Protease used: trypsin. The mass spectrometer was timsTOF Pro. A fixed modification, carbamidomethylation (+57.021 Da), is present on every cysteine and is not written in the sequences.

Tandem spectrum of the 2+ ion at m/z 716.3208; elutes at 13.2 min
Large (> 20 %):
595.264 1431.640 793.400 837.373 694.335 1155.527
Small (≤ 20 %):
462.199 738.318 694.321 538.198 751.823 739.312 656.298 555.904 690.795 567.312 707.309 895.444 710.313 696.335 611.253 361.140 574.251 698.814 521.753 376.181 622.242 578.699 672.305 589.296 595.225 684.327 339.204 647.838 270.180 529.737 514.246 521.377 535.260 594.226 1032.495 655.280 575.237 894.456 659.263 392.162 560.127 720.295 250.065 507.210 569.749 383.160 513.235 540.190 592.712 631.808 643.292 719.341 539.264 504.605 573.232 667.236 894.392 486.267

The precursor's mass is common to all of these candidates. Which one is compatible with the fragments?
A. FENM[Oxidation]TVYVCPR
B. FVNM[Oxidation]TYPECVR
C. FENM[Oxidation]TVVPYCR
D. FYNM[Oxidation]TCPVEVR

Answer: C
Series b and y, matched ions: 6 for A, 0 for B, 8 for C and 0 for D.

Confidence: firm
What each peak is: 462.199 is NM[Oxidation]TV internal; 538.198 is b4; 569.749 is y9-17^2; 595.264 is y4; 684.327 is p-64^2; 694.335 is y5; 707.309 is p-18^2; 710.313 is a6; 720.295 is b6-18; 738.318 is b6; 793.400 is y6; 837.373 is b7; 894.456 is y7; 1155.527 is y9; 1431.640 is p